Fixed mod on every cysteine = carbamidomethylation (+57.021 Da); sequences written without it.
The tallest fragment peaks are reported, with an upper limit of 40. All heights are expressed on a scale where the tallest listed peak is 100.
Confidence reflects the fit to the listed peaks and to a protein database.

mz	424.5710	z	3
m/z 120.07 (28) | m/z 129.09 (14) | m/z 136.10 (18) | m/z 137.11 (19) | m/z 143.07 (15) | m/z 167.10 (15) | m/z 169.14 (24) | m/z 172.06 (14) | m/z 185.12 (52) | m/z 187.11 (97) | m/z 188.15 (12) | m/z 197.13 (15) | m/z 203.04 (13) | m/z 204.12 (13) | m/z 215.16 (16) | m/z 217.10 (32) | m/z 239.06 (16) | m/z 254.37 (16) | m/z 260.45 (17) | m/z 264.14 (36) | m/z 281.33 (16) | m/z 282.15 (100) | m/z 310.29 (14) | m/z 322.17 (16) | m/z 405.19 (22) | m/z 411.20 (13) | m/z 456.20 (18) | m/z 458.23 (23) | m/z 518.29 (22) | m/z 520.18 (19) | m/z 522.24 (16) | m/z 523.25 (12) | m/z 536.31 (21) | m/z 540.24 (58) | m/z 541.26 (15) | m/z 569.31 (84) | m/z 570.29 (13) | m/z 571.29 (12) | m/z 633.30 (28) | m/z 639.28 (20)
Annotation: 167.10 b2-H2O or y1-H2O; 185.12 y1 or b2; 264.14 y2-H2O; 282.15 y2; 322.17 b3; 405.19 b4-H2O; 411.20 y3; 518.29 b5-H2O; 522.24 y4-H2O; 536.31 b5; 540.24 y4; 541.26 y4 isotope; 633.30 b6; 639.28 y5
Call: LAHTLPVEEPR(+10.01) [99%]
PTMs: a heavy SILAC label on R11
Elemental formula: C50[13C]6H92N12[15N]4O17
Calculated monoisotopic mass: 1270.6909 Da
Precursor neutral mass: 1270.691 Da
Order not shown by the fragments: L1-H3, T4-L5, P10-R11

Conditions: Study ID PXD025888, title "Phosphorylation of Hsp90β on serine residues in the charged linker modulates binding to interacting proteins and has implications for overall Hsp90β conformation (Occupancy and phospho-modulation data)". Species sampled: Homo sapiens. What were the spectra measured on? Orbitrap Fusion. MS2 resolution: low (0.5 m/z tolerance).